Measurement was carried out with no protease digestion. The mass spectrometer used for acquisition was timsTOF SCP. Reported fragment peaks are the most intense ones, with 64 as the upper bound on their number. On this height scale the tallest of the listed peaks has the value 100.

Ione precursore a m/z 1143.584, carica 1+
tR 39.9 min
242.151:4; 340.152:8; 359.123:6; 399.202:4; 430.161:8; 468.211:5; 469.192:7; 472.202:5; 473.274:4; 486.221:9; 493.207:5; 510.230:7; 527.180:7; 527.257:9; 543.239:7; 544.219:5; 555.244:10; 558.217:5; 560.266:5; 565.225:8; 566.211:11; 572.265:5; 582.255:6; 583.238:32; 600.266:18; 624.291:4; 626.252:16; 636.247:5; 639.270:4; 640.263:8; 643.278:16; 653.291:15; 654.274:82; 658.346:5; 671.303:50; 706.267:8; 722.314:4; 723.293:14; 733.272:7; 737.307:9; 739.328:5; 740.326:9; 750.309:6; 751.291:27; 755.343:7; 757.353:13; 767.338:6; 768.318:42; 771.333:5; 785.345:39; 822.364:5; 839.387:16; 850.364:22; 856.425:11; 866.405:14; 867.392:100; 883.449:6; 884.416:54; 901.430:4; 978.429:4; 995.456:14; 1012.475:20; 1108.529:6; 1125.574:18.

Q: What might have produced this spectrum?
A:
* QLDENANVQL [0.99]

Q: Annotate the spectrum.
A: 242.15 = b2, 359.12 = internal DEN, 399.20 = internal NANV, 430.16 = internal DENA, 472.20 = internal LDEN, 473.27 = y4, 486.22 = b4, 572.27 = a5, 582.26 = b5-H2O, 583.24 = b5-NH3, 600.27 = b5, 653.29 = b6-H2O, 654.27 = b6-NH3, 671.30 = b6, 757.35 = a7, 767.34 = b7-H2O, 768.32 = b7-NH3, 785.35 = b7, 856.43 = a8, 866.41 = b8-H2O, 867.39 = b8-NH3, 884.42 = b8, 995.46 = b9-NH3, 1012.48 = b9

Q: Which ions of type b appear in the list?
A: b2, b4, b5, b6, b7, b8 and b9.